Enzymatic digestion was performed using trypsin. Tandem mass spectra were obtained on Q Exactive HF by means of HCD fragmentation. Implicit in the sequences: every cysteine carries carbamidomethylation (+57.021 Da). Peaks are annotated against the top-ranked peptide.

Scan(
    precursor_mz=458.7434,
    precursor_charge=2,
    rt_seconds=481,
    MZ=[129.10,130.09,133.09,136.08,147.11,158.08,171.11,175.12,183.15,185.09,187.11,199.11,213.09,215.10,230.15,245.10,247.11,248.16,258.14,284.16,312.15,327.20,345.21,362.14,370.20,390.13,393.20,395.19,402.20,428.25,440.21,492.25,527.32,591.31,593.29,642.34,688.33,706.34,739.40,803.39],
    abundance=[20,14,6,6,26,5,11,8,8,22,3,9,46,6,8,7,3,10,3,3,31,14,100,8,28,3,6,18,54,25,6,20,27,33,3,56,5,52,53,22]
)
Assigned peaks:
ion	m/z
y1	147.11
y2	248.16
y3	345.21
y4	492.25
y5	591.31
y6	706.34
y7	803.39
y7(2+)	402.20
y1-18	129.10
y1-17	130.09
y2-18	230.15
y3-18	327.20
y4-64	428.25
y5-64	527.32
y6-64	642.34
y6-18	688.33
y7-64	739.40
y7-64(2+)	370.20
y7-18(2+)	393.20
a2	183.15
internal PT-28	171.11
internal PD-28	185.09
internal DV-28	187.11
internal PT	199.11
internal PD	213.09
internal DV	215.10
internal M(+15.99)P	245.10
internal VM(+15.99)	247.11
internal PDV	312.15
internal DVM(+15.99)	362.14
Proposed peptide: IPDVM(+15.99)PTK, probability 0.99
Explained intensity: 92%